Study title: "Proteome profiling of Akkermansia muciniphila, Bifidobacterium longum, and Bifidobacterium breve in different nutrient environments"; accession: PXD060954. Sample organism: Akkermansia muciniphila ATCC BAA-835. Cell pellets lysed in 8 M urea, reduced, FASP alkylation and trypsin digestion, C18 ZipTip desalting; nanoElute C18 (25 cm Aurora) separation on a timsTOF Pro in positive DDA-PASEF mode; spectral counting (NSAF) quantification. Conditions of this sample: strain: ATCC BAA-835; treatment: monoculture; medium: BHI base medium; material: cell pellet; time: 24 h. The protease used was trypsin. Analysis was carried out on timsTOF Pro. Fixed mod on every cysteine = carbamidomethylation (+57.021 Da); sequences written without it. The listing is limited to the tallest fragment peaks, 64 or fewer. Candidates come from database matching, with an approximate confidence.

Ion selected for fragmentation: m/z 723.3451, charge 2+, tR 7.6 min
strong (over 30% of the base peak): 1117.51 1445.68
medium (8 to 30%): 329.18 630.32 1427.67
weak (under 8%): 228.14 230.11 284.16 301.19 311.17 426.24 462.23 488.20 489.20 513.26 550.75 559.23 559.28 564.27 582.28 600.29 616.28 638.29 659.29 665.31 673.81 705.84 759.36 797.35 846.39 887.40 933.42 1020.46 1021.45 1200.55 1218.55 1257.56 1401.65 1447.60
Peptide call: VAGTPSSSEAPASER (99%)
Monoisotopic mass: 1444.6794 Da
Matched intensity: 84%
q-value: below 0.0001
Protein match: Glycoside hydrolase family 2 sugar binding (Amuc_0539, B2UP07)
Residues: 868-882
Organism: Akkermansia muciniphila
Precursor neutral mass: 1444.676 Da
Order taken from the database: A12-R15
Assignments: precursor (1445.68) | y11 (1117.51) | b4 (329.18) | y6 (630.32) | y13-H2O (1257.56) | y5 (559.28) | y14(2+) (673.81) | y8 (846.39) | y12 (1218.55) | b4-H2O (311.17) | y13(2+) (638.29) | y7 (759.36) | a4 (301.19) | b3 (228.14) | y9 (933.42) | b10 (887.40) | y12-H2O (1200.55) | b7 (600.29) | y4 (462.23) | y14-NH3(2+) (665.31) | b7-H2O (582.28) | y10 (1020.46) | int PSSSE (488.20) | y11-NH3(2+) (550.75) | b5 (426.24) | int AGT (230.11) | b6 (513.26)